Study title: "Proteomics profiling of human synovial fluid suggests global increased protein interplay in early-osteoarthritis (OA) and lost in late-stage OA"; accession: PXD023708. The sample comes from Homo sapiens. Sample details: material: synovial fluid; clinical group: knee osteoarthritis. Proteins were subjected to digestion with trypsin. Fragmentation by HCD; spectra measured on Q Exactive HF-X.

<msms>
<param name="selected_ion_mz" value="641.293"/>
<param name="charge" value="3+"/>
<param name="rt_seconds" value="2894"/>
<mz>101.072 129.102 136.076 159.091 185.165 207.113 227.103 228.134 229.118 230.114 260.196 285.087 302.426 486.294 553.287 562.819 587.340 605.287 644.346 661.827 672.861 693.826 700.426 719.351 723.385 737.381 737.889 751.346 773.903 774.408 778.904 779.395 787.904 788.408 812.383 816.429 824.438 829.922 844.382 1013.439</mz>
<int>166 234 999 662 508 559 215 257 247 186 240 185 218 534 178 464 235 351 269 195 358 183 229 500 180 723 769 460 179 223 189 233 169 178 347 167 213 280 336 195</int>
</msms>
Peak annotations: 812.383 [y6], 1013.439 [y8], 693.826 [y11(2+)], 751.346 [y12(2+)], 844.382 [y13(2+)], 661.827 [y11-64(2+)], 207.113 [a2], 101.072 [Imm-Q], 136.076 [Imm-Y], 159.091 [Imm-W]
Peptide call: AYWDIM(+15.99)ISNH(+57.02)QNSNR - 0.35
Neutral mass: 1920.857 Da